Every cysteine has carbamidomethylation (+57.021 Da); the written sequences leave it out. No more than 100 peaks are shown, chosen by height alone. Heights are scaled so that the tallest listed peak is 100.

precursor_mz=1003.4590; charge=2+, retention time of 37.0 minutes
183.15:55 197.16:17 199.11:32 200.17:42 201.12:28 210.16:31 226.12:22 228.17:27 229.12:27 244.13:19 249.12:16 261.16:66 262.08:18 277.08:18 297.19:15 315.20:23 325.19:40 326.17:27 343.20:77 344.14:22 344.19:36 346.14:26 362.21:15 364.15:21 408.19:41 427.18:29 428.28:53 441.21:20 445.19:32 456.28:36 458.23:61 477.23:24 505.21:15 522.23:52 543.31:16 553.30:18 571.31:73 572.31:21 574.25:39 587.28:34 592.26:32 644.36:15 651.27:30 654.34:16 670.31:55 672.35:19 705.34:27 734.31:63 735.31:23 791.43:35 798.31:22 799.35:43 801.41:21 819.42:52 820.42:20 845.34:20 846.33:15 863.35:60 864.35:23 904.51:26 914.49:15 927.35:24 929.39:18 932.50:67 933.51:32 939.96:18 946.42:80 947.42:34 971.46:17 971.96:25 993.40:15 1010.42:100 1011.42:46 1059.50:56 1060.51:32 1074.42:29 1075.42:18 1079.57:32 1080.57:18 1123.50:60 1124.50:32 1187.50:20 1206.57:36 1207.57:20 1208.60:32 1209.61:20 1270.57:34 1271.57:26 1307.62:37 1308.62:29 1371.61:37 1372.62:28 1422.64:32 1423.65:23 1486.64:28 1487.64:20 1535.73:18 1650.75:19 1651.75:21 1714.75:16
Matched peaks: 200.17 = a2; 210.16 = b2-H2O; 228.17 = b2; 244.13 = y2-NH3; 261.16 = y2; 315.20 = a3; 325.19 = b3-H2O; 326.17 = b3-NH3; 343.20 = b3; 344.14 = internal DLD; 344.19 = y3-CH4SO; 346.14 = internal DTF-H2O; 362.21 = internal TFL; 364.15 = internal DTF; 408.19 = y3; 428.28 = a4; 445.19 = internal DLDT; 456.28 = b4; 458.23 = y4-CH4SO; 477.23 = internal LDTF; 505.21 = y4-NH3; 522.23 = y4; 543.31 = a5; 553.30 = b5-H2O; 571.31 = b5; 572.31 = b5 M+1; 587.28 = y5-CH4SO; 644.36 = a6; 651.27 = y5; 654.34 = b6-H2O; 672.35 = b6; 734.31 = y6-CH4SO; 735.31 = y6-CH4SO M+1; 791.43 = a7; 798.31 = y6; 801.41 = b7-H2O; 819.42 = b7; 820.42 = b7 M+1; 863.35 = y7-CH4SO; 864.35 = y7-CH4SO M+1; 904.51 = a8; 914.49 = b8-H2O; 927.35 = y7; 932.50 = b8; 933.51 = b8 M+1; 971.46 = precursor-CH4SO²⁺; 971.96 = precursor-CH4SO²⁺ M+1; 1010.42 = y8-CH4SO; 1011.42 = y8-CH4SO M+1; 1074.42 = y8; 1075.42 = y8 M+1; 1079.57 = b9; 1080.57 = b9 M+1; 1123.50 = y9-CH4SO; 1124.50 = y9-CH4SO M+1; 1187.50 = y9; 1208.60 = b10; 1209.61 = b10 M+1; 1270.57 = y10-CH4SO; 1271.57 = y10-CH4SO M+1; 1371.61 = y11-CH4SO; 1372.62 = y11-CH4SO M+1; 1486.64 = y12-CH4SO; 1487.64 = y12-CH4SO M+1; 1714.75 = y14-CH4SO
Shortlist: {"KVDLDTFLFEM[Oxidation]ENM[Oxidation]NK": 0.99}
Formula: C87H136N20O30S2
Matched intensity: 68%
Species: Flavobacterium johnsoniae

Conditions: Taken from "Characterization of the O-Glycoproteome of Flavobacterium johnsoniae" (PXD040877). The sample was taken from Flavobacterium johnsoniae UW101. The proteins underwent trypsin digestion. Run on Orbitrap Fusion Lumos.